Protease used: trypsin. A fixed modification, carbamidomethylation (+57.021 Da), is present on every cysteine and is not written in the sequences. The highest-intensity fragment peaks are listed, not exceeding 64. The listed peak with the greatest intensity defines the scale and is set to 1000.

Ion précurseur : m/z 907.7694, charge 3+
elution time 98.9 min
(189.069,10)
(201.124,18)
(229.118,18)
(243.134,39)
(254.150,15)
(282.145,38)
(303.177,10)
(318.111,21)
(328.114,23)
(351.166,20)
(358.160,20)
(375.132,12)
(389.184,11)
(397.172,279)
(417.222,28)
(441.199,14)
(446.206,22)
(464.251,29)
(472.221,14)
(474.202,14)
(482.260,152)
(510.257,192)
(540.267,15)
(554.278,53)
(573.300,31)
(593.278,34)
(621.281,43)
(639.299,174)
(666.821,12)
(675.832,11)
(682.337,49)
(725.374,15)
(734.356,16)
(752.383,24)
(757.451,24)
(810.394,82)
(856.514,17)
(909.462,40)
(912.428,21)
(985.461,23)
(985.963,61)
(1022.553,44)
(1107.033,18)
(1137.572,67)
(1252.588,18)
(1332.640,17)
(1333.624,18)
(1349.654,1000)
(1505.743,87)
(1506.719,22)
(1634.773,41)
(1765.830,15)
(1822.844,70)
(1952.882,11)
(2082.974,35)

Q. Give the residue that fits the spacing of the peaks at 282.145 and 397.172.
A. The residue matching the gap of 115.027 is aspartate (D), residue mass 115.027.

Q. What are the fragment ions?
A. 303.177 is y2 +QR, 417.222 is y3 +N, 554.278 is y4 +H, 682.337 is y5 +Q, 810.394 is y6 +Q, 909.462 is y7 +V, 1022.553 is y8 +I, 1137.572 is y9 +D, 1252.588 is y10 +D, 1349.654 is y11 +P, 1505.743 is y13 +GV, 1634.773 is y14 +E, 1765.830 is y15 +M, 1822.844 is y16 +G, 985.461 is y17^2 +F, 282.145 is b3 +(-17.03)-QGL, 397.172 is b4 +D, 510.257 is b5 +I, 639.299 is b6 +E, 752.383 is b7 +I, 1332.640 is y11-NH3, 666.821 is y11-NH3^2, 1952.882 is y17-NH3, 621.281 is b6-H2O, 254.150 is a3, 482.260 is a5, 189.069 is internal-GM, 201.124 is internal-LD-CO, 229.118 is internal-LD, 243.134 is internal-IE, 318.111 is internal-GME, 328.114 is internal-PDD, 358.160 is internal-DIE, 375.132 is internal-GMEG, 441.199 is internal-PDDI, 540.267 is internal-PDDIV

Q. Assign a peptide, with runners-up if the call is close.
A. (-17.03)-QGLDIEIFGMEGVPDDIVQQHNQR
Conf.: confident, 99%

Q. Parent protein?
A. Uncharacterized protein (SMACR_06370, A0A8S8ZKF2), residues 80 to 103.

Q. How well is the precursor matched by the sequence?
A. From the calculated m/z, 907.7694, an error of 0.0 ppm follows.

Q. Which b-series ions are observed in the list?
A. b3, b4, b5, b6 and b7.

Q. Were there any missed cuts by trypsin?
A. None.